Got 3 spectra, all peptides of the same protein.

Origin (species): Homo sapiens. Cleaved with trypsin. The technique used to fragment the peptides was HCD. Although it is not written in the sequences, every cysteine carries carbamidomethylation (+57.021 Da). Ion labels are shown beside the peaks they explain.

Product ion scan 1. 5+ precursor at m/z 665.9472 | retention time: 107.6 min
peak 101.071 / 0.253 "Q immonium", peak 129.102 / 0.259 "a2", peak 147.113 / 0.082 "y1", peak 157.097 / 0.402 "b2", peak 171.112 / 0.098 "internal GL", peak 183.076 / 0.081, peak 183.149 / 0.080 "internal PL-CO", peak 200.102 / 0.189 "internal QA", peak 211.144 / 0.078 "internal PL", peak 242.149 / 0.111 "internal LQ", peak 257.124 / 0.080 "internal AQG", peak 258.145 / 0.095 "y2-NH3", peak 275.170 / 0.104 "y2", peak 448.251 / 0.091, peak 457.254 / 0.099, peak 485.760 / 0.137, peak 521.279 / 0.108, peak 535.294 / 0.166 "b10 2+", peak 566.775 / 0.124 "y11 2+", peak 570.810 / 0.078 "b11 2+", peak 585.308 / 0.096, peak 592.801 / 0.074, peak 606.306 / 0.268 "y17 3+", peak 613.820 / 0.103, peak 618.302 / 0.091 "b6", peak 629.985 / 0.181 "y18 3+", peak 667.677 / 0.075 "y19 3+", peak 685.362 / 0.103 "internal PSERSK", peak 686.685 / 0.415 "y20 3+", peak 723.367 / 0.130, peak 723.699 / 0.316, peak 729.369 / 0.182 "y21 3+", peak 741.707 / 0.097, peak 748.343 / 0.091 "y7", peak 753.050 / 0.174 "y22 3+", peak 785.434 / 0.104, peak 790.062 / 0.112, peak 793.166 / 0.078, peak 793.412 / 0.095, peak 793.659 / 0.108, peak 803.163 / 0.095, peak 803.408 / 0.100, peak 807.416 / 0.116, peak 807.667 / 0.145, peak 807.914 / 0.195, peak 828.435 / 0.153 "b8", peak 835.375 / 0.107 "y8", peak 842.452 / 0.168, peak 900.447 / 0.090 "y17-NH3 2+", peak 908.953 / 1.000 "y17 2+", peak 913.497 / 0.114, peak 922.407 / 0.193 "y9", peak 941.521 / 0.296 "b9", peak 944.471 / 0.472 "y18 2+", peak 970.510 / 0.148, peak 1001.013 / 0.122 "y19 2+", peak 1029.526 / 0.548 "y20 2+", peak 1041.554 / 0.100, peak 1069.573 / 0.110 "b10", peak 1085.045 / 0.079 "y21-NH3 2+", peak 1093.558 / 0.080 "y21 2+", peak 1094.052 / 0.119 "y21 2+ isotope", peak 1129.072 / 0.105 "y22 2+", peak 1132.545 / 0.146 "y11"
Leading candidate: VGSSMRPLLQAQGLAPSERSKPLSSGTGEEQK, 99%

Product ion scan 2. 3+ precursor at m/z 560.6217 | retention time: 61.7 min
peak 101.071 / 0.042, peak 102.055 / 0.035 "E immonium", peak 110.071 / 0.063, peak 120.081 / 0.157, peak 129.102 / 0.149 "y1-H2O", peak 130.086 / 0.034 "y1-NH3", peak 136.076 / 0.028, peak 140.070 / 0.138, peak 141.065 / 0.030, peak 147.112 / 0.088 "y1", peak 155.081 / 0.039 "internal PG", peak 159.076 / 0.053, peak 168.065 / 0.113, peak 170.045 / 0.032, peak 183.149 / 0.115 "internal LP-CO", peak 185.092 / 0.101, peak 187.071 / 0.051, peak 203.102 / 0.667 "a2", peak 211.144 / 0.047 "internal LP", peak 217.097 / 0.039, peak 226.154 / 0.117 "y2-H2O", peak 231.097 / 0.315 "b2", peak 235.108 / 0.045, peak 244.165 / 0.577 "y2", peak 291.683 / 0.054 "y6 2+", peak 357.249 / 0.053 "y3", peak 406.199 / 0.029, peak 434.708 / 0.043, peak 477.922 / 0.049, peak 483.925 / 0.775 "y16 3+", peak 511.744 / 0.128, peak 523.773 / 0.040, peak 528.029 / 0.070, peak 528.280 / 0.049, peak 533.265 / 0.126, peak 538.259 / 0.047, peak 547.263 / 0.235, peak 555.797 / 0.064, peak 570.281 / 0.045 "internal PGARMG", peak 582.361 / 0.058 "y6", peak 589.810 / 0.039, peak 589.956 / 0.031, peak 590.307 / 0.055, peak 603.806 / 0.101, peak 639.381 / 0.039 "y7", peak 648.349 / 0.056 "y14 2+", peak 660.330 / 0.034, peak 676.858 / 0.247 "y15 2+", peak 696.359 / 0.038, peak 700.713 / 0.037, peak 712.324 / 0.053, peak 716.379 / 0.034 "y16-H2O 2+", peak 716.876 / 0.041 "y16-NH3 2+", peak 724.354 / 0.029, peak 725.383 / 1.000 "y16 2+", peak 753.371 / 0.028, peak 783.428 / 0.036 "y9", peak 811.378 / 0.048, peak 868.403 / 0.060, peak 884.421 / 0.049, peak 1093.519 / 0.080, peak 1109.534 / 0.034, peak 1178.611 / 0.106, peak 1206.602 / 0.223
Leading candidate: TEPGARMGPGSGPGALPK, 99%

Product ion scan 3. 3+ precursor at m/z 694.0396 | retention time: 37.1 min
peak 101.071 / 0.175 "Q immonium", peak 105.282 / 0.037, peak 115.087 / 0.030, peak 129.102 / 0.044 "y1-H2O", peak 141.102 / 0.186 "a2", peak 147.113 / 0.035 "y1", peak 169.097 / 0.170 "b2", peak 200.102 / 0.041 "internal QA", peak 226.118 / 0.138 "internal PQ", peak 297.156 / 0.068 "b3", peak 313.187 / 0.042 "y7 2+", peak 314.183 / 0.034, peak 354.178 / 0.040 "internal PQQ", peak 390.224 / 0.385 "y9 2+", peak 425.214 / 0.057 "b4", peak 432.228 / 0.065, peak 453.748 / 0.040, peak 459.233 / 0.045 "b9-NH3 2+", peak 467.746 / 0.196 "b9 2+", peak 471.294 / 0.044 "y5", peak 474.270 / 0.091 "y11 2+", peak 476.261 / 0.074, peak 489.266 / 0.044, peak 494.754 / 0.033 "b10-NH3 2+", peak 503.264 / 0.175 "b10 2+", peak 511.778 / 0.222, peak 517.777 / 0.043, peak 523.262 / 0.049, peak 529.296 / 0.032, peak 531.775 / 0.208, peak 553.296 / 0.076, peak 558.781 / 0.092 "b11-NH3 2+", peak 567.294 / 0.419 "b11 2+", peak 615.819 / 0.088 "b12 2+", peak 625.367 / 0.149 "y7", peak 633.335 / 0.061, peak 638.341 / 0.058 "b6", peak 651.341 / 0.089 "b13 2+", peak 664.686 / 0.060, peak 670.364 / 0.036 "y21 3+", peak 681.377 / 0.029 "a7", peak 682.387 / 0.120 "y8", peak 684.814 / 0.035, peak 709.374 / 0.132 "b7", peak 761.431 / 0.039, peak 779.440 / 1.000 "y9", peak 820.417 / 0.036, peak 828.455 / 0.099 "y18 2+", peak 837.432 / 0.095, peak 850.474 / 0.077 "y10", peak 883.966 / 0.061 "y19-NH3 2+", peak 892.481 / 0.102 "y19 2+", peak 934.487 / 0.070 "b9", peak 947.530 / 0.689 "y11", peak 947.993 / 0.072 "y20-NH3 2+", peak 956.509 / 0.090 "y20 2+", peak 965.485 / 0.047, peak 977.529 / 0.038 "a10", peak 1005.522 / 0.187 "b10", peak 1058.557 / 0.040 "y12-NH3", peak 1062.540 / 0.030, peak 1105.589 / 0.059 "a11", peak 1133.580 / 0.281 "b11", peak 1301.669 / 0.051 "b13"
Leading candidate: APQQGRAPQAQPAPGPGPAGVK, 99%

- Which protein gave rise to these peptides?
  Protein bassoon (BSN, Q9UPA5).